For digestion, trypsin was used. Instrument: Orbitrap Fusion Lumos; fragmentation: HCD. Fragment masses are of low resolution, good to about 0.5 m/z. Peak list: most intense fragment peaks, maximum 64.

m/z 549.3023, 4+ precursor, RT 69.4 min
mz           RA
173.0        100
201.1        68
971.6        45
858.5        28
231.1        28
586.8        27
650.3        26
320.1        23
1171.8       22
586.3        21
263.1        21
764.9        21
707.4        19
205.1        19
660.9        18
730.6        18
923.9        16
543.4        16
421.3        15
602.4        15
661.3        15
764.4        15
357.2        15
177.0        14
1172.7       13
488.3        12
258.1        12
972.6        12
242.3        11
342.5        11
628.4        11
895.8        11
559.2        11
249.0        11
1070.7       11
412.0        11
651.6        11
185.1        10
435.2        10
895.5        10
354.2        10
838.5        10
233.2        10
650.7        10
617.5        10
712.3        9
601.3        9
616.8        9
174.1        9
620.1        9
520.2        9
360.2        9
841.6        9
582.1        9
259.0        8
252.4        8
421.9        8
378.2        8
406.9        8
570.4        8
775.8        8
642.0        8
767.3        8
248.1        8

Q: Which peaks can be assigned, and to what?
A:
ion	m/z
y3	360.2
y4	488.3
y5	601.3
y6	730.6
y7	858.5
y8	971.6
y9	1070.7
y10	1171.8
y10^2	586.8
y11^2	650.7
y12^2	707.4
y13^2	764.9
y14^3	559.2
y15^2	895.8
y16^2	923.9
b2	201.1
b5	520.2
a2	173.0
a3	320.1
y8 iso1	972.6
y10 iso1	1172.7

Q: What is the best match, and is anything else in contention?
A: AEFGDFDIKTVLQEIKRGK
Confidence in the match: 99%
Alternatives: n/a

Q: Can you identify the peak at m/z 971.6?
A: m/z 971.6 is due to y8, that is, the last 8 residues (LQEIKRGK), charge 1+.

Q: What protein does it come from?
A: PHD finger protein 6 (PHF6, Q8IWS0), residues 258 to 276.

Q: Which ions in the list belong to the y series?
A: y3, y4, y5, y6, y7, y8, y9, y10, y11, y12, y13, y14, y15 and y16.

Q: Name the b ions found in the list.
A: b2 and b5.